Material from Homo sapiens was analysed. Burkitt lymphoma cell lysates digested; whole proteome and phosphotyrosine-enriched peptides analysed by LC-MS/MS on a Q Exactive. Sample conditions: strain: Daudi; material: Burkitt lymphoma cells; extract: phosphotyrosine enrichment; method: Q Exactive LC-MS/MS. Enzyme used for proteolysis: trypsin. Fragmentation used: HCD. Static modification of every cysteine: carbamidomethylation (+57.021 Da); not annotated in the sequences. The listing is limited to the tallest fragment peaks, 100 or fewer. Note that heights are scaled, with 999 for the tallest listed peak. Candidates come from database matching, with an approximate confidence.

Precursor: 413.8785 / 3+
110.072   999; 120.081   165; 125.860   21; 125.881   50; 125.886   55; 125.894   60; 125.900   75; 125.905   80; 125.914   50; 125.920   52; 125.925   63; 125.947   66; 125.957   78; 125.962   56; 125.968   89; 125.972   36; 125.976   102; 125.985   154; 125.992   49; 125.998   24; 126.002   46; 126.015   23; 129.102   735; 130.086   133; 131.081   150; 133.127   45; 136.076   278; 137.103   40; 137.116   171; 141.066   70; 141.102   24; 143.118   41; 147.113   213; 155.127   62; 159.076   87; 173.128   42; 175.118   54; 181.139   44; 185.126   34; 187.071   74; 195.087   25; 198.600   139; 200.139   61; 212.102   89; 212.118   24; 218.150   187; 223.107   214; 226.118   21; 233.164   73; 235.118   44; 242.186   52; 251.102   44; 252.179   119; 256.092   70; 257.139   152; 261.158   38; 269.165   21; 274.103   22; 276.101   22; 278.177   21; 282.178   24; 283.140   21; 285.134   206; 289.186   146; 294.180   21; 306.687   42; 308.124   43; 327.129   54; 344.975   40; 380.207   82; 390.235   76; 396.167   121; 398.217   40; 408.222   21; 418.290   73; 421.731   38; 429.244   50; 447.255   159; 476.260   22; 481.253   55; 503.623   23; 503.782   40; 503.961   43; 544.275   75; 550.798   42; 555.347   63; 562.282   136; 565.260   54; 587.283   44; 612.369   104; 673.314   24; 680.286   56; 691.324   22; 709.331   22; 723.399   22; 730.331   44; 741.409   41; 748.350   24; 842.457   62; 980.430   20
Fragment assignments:
129.10: y1-H2O
130.09: y1-NH3
136.08: imm. Y
147.11: y1
200.14: y2-H2O
218.15: y2
242.19: b2
289.19: y3
390.24: y4
429.24: y5-H2O
447.26: y5
544.28: y6-H2O
562.28: y6
673.31: y7-H2O
691.32: y7
730.33: y8-H2O
748.35: y8
980.43: y10-H2O
Leading candidate: LKSYGEDGTAAK
ID confidence: 99%
Molecular formula: C53H86N14O20 | Calculated mass: 1238.6143 Da | Precursor mass error: -0.5 ppm | Explained intensity: 29% | Bonds covered: 9 of 11 | From protein: Midasin (MDN1, Q9NU22) | Precursor neutral mass: 1238.614 Da | Order not fixed by the main ion series: L1-K2, S3-Y4